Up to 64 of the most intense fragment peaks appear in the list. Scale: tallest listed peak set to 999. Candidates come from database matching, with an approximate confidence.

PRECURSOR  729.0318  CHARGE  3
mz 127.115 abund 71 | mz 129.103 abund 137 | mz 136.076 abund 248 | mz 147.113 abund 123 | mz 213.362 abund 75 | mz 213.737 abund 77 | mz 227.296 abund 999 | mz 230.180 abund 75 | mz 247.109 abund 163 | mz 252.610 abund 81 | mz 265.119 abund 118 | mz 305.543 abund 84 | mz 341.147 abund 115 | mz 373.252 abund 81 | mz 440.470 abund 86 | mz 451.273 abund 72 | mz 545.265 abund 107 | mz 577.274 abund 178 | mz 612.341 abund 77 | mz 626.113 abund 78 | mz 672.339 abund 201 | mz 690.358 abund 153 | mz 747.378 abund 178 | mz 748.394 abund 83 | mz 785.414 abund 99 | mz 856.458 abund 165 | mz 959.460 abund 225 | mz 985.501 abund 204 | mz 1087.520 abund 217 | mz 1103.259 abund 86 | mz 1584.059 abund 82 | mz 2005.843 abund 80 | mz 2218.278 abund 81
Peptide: ERYQIGPDQIEALYQYAK 90%
Modified residues: none
Calculated monoisotopic mass: 2184.0851 Da
Matched intensity: 46%
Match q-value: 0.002
Organism: Arabidopsis thaliana
Measured neutral mass: 2184.074 Da
Stretches of unproven order: E1-Q4, P7-D8, Y14-A17
Identified fragments:
mz 127.115 abund 71 (unknown) | mz 129.103 abund 137 (y1-H2O) | mz 136.076 abund 248 (imm. Y) | mz 147.113 abund 123 (y1) | mz 213.362 abund 75 (unknown) | mz 213.737 abund 77 (unknown) | mz 227.296 abund 999 (unknown) | mz 230.180 abund 75 (unknown) | mz 247.109 abund 163 (unknown) | mz 252.610 abund 81 (unknown) | mz 265.119 abund 118 (unknown) | mz 305.543 abund 84 (unknown) | mz 341.147 abund 115 (PDQ internal) | mz 373.252 abund 81 (unknown) | mz 440.470 abund 86 (unknown) | mz 451.273 abund 72 (unknown) | mz 545.265 abund 107 (unknown) | mz 577.274 abund 178 (b4) | mz 612.341 abund 77 (unknown) | mz 626.113 abund 78 (unknown) | mz 672.339 abund 201 (y5) | mz 690.358 abund 153 (b5) | mz 747.378 abund 178 (b6) | mz 748.394 abund 83 (unknown) | mz 785.414 abund 99 (y6) | mz 856.458 abund 165 (y7) | mz 959.460 abund 225 (b8) | mz 985.501 abund 204 (y8) | mz 1087.520 abund 217 (b9) | mz 1103.259 abund 86 (unknown) | mz 1584.059 abund 82 (unknown) | mz 2005.843 abund 80 (unknown) | mz 2218.278 abund 81 (unknown)

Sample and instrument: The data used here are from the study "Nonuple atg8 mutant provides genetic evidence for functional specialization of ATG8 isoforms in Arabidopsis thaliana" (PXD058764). The sample under study is from Arabidopsis thaliana. Sample conditions: strain: Col-0; material: seedlings, 7-day-old; extract: streptavidin pull-down of biotinylated proteins, on-bead trypsin digest. The digest was prepared with trypsin. Instrument and fragmentation method: Orbitrap Exploris 480, HCD.